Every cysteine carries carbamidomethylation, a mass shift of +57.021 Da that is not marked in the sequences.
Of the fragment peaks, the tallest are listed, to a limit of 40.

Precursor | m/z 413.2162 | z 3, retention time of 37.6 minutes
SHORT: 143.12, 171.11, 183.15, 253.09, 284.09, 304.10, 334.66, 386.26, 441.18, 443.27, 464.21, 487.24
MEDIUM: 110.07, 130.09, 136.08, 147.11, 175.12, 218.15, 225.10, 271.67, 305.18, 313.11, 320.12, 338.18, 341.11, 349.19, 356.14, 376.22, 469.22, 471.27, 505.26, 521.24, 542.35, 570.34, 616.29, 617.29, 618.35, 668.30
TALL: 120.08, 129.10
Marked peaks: y(1) (147.11), y(2) (218.15), y(3) (349.19), y(4) (464.21), y(5) (521.24), y(6) (668.30), y(6)^2 (334.66), b(5) (471.27), b(6) (570.34), y(1)-H2O (129.10), y(1)-NH3 (130.09), a(5) (443.27), GI-CO internal (143.12), GI internal (171.11), GDM internal (304.10), FGD internal (320.12), imm(F) (120.08)
Possible sequences:
#1 SRGIGVFGDMAK 99%
Formula: C53H88N16O16S | Calculated mass: 1236.6285 Da | Precursor mass error: -1.4 ppm | Explained intensity: 60% | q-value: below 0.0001 | Source protein: Methionine--tRNA ligase, cytoplasmic (Mars1, Q68FL6) | Order not fixed by the main ion series: S1-G5

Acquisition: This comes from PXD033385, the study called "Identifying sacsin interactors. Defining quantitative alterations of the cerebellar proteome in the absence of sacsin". The study's record names Homo sapiens and Mus musculus. The study asks what sacsin, the protein lost in the neurodegenerative ataxia ARSACS, does in neurons. Endogenous sacsin was immunoprecipitated from SH-SY5Y cells differentiated into neurons, with SACS knockout cells as the negative control, to find its interactors. Label-free proteomics compared cerebella of 5-month-old Sacs knockout and wild-type mice (3 each, each injected twice). Sample conditions: strain: C57BL/6; material: cerebellum; genotype: wild type; extract: whole tissue lysate (8 M urea); method: Orbitrap Exploris 480. Digestion of the proteins employed trypsin. Fragmentation was done with HCD.